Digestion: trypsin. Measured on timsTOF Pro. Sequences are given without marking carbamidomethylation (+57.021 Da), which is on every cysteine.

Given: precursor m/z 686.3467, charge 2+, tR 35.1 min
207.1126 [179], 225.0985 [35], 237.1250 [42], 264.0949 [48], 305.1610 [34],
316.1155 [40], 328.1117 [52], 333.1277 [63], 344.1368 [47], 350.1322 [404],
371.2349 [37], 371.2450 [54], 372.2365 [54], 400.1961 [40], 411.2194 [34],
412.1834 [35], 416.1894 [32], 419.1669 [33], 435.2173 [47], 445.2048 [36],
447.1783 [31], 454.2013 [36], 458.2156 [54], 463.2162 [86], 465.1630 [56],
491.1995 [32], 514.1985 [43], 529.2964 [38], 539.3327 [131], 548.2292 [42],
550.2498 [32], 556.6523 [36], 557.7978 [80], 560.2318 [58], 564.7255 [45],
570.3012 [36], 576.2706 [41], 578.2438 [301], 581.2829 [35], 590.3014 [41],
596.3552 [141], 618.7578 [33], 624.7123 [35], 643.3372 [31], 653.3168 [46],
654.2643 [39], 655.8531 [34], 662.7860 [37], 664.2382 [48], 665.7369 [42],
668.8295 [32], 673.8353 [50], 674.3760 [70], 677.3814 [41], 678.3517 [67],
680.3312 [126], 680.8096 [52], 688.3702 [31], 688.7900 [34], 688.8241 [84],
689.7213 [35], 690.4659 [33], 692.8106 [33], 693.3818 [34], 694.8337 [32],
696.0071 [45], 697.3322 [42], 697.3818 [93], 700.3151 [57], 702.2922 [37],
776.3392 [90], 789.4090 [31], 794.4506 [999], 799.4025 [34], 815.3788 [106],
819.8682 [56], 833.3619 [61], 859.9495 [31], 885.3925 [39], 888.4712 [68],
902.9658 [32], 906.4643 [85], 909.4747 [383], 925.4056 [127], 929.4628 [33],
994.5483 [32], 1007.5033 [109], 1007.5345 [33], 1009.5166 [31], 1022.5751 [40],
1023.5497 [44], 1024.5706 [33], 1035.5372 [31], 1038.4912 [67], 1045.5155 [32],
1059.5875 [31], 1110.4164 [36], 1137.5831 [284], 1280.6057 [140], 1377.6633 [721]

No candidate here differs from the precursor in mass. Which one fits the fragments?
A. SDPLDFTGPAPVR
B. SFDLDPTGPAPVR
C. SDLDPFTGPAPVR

B = SFDLDPTGPAPVR.

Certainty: 99%
Assigned peaks: 207.1126 -> a2, 350.1322 -> b3, 371.2450 -> y3, 445.2048 -> b4-18, 463.2162 -> b4, 539.3327 -> y5, 550.2498 -> a5, 560.2318 -> b5-18, 578.2438 -> b5, 596.3552 -> y6, 776.3392 -> b7, 794.4506 -> y8, 833.3619 -> b8, 909.4747 -> y9, 1022.5751 -> y10, 1137.5831 -> y11